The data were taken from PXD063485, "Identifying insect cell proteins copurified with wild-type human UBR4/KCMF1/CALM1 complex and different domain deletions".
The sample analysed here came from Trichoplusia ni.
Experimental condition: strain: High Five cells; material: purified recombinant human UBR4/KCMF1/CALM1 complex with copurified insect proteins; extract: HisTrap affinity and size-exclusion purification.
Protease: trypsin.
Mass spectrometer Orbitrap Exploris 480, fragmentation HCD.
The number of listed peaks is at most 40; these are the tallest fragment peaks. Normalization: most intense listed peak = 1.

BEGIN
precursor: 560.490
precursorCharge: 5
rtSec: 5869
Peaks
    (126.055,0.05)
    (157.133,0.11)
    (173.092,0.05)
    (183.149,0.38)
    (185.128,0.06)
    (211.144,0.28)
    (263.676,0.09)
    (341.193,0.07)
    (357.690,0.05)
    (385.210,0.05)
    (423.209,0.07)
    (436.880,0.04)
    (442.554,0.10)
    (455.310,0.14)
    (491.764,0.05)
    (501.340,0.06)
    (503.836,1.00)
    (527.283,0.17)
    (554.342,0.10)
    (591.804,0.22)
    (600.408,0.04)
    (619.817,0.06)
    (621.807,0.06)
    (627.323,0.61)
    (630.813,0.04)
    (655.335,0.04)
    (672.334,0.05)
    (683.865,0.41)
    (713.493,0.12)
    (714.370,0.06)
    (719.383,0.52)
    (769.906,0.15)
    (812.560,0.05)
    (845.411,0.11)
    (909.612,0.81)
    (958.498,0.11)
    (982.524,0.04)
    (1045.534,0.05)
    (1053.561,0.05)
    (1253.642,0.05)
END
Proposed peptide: VQRAVC[Carbamidomethyl]MLSNTTAIAEAWARLDH[Carbamidomethyl]K (medium, 70%)
Labelled peaks: y10(2+) = 627.323, y12(2+) = 719.383, y11(2+) = 683.865, y9(2+) = 591.804, y8(2+) = 527.283, y13(2+) = 769.906, internal AI-CO = 157.133, b8 = 958.498, b7 = 845.411, b5 = 554.342, y2 = 341.193, b7(2+) = 423.209, b6 = 714.370, internal AI = 185.128, b11-H2O(2+) = 621.807, y8 = 1053.561, b9 = 1045.534, b12-H2O(2+) = 672.334, y7(2+) = 491.764, b6(2+) = 357.690, internal TA = 173.092, y10 = 1253.642, internal AIAE = 385.210, y7 = 982.524, b11(2+) = 630.813